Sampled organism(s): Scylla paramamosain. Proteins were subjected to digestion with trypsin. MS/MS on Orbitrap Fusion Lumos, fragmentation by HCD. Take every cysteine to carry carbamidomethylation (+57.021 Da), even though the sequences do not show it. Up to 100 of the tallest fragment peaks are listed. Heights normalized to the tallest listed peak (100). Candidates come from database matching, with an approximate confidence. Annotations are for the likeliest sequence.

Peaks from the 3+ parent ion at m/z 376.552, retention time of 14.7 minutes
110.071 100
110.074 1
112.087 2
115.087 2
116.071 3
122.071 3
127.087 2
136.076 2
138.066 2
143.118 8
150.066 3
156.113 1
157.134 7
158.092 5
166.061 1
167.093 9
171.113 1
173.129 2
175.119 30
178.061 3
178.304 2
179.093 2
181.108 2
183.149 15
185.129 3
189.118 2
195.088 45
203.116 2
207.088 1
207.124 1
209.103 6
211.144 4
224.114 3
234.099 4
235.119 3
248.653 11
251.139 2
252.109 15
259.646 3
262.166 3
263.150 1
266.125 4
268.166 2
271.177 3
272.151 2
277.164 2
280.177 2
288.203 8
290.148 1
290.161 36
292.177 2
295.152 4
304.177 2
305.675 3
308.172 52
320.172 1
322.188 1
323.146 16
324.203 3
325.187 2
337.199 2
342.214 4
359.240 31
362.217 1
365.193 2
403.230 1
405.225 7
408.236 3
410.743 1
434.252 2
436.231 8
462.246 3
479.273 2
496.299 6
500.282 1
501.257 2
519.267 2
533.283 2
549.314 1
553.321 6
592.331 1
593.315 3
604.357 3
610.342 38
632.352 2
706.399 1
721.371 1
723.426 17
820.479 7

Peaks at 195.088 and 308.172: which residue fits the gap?
The distance between the peaks is 113.084, which fits the residue mass of leucine or isoleucine (L/I), 113.084.

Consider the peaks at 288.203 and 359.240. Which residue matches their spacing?
The gap amounts to 71.037; the matching residue is alanine (A) at residue mass 71.037.

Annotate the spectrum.
175.12  y1
288.20  y2
359.24  y3
496.30  y4
248.65  y4^2
553.32  y5
277.16  y5^2
610.34  y6
305.68  y6^2
723.43  y7
362.22  y7^2
820.48  y8
410.74  y8^2
195.09  b2
308.17  b3
405.23  b4
203.12  b4^2
632.35  b7
158.09  y1-17
271.18  y2-17
342.21  y3-17
479.27  y4-17
593.32  y6-17
706.40  y7-17
290.16  b3-18
167.09  a2
280.18  a3
604.36  a7
143.12  internal-GL-28
157.13  internal-AI-28
171.11  internal-GL
181.11  internal-HA-28
183.15  internal-LP-28
185.13  internal-AI
209.10  internal-HA
211.14  internal-LP
252.11  internal-GGH
266.13  internal-GHA
268.17  internal-GLP
322.19  internal-HAI
323.15  internal-GGHA
325.19  internal-PLGG
365.19  internal-LGGH
462.25  internal-PLGGH
533.28  internal-PLGGHA
110.07  H immonium
112.09  R-17 immonium

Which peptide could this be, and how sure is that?
HGLPLGGHAIR
Probability: 0.99

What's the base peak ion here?
The peak at m/z 110.071 is assigned to H immonium, which represents the immonium ion of histidine.

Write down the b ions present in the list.
b2, b3, b4 and b7.